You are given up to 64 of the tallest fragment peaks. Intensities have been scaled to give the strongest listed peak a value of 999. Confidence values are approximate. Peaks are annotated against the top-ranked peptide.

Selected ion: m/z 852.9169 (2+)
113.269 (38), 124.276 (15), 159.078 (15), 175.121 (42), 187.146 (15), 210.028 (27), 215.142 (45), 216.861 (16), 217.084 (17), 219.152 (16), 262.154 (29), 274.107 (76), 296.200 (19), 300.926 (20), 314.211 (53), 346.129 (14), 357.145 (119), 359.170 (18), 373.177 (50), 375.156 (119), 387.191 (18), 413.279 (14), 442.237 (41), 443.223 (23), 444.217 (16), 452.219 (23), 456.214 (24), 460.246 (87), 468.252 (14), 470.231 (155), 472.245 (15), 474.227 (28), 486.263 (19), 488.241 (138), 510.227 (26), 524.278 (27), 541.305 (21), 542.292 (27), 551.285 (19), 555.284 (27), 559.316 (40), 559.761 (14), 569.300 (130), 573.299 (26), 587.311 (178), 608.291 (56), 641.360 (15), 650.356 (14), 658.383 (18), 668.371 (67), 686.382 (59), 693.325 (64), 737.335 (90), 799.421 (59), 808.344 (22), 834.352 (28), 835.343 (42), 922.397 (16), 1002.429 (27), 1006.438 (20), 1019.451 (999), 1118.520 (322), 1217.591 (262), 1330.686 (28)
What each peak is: b2 159.078; y1 175.121; internal TI-CO 187.146; internal TI 215.142; internal DT 217.084; y2 262.154; b3 274.107; internal VVP 296.200; internal TIV 314.211; b4-H2O 357.145; b4 375.156; internal GDTI 387.191; internal TIVV 413.279; a5 460.246; b5-H2O 470.231; b5 488.241; y9 2+ 510.227; a6 559.316; y10 2+ 559.761; b6-H2O 569.300; b6 587.311; a7 658.383; b7-H2O 668.371; b7 686.382; y6 693.325; y8 922.397; y9-NH3 1002.429; y9 1019.451; y10 1118.520; y11 1217.591; y12 1330.686
Best match: TGDTIVVPNDTSNESR
Certainty: secure, 99%
Modifications: none | Calculated mass: 1703.7962 Da | Precursor error: +13.5 ppm | Intensity explained: 78% | Backbone bonds with an ion: 10 of 15 | Order not fixed by the main ion series: T1-G2, N9-D10, T11-E14

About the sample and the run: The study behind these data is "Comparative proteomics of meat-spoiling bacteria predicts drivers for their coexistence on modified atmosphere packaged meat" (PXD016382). Recorded for this sample: material: bacterial cells; medium: meat simulation medium; time: exponential growth phase. The protein sample was treated with trypsin for digestion. Instrument and fragmentation method: Q Exactive HF-X, HCD.